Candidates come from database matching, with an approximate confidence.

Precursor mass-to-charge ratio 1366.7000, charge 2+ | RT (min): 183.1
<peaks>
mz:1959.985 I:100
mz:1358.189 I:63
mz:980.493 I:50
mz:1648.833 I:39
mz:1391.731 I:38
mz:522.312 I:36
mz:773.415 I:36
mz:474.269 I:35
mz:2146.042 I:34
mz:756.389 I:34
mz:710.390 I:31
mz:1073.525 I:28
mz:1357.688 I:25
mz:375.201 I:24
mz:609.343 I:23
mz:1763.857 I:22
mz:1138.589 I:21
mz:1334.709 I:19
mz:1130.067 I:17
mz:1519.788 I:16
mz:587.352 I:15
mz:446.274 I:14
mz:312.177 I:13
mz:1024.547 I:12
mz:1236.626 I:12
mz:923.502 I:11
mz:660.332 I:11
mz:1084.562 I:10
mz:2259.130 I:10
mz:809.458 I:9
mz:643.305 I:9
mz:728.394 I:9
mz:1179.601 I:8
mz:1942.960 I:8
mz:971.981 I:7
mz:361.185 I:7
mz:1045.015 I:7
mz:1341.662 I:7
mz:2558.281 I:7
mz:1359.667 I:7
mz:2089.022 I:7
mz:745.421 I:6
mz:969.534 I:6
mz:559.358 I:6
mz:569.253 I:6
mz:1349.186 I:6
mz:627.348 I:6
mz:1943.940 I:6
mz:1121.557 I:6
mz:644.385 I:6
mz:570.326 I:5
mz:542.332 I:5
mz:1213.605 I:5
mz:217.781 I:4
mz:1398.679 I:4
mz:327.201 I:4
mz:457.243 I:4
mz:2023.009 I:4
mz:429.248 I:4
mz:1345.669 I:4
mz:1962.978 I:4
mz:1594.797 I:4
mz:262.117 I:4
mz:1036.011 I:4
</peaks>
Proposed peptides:
1) IFNVLGEPVDEQGPVNTNVTSPIHR (firm)
Modified residues: none; Formula: C120H190N34O39; Intensity explained: 93%; Backbone bonds with an ion: 20 of 24; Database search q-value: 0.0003; Order not fixed by the main ion series: I1-F2, P8-V9, P14-V15, P22-I23
Annotated peaks:
262.117: int(FN)
312.177: y2
327.201: int(NVL)
361.185: int(FNV)
375.201: b3
446.274: a4
457.243: b4-17
474.269: b4
522.312: y4
559.358: a5
569.253: int(PVDEQ)
570.326: b5-17
587.352: b5
609.343: y5
627.348: b6-17
710.390: y6
745.421: a7
756.389: b7-17
773.415: b7
809.458: y7
923.502: y8
969.534: b9
971.981: y18-17^2
980.493: y18^2
1024.547: y9
1036.011: y19-18^2
1045.015: y19^2
1073.525: y20^2
1084.562: b10
1121.557: y10-17
1130.067: y21^2
1138.589: y10
1179.601: y22^2
1213.605: b11
1236.626: y23^2
1334.709: y12
1341.662: b12
1357.688: p-18^2
1358.189: p-17^2
1391.731: y13
1398.679: b13
1519.788: y14
1594.797: b15
1648.833: y15
1763.857: y16
1942.960: y18-17
1959.985: y18
2023.009: b19
2089.022: y19
2146.042: y20
2259.130: y21
2558.281: b24

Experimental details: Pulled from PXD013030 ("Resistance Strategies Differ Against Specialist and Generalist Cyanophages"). The sample: organism: Synechococcus; treatment: cyanophage infection. Protease for the digest: trypsin. MS/MS on Q Exactive, fragmentation by HCD.